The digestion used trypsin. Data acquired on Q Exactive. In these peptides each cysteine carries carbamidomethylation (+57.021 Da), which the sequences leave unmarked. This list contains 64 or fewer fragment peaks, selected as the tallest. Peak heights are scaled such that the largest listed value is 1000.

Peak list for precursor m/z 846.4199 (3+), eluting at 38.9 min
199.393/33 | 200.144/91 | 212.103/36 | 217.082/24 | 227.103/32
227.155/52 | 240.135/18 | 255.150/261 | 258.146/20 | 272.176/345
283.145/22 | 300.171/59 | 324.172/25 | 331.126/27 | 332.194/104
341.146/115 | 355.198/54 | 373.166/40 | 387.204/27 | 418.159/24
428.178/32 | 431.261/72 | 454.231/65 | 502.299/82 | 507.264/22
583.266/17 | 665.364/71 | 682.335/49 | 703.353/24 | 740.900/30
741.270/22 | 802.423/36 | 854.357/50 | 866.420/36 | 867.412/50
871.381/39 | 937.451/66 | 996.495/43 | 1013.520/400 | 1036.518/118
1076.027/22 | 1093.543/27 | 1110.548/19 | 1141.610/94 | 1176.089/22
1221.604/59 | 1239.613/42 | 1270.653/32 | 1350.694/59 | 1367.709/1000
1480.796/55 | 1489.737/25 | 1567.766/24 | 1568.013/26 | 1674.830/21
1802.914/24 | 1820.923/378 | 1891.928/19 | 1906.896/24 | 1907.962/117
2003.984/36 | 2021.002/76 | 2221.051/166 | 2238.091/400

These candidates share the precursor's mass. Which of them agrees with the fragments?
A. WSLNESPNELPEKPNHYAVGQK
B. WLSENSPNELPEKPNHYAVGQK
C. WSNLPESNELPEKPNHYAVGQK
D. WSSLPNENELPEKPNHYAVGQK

B; WLSENSPNELPEKPNHYAVGQK. Ion matches (b and y): 17 for A, 19 for B, 13 for C and 13 for D.

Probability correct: 0.99
Fragment assignments:
212.103  int. PN
217.082  int. SE
227.103  int. PE
258.146  y2-NH3
272.176  a2
300.171  b2
331.126  int. SEN
332.194  y3
341.146  int. PNE
355.198  int. PEK
387.204  b3
418.159  int. SENS
428.178  int. ENSP
431.261  y4
454.231  int. PNEL
502.299  y5
507.264  y9^2+
583.266  int. PNHYA
665.364  y6
682.335  int. PNHYAV
703.353  int. PEKPNH
740.900  y13^2+
802.423  y7
996.495  y9-NH3
1013.520  y9
1076.027  y19^2+
1110.548  y20-H2O^2+
1141.610  y10
1176.089  y21^2+
1270.653  y11
1350.694  y12-NH3
1367.709  y12
1480.796  y13
1802.914  y16-H2O
1820.923  y16
1907.962  y17
2003.984  y18-H2O
2221.051  y20-NH3
2238.091  y20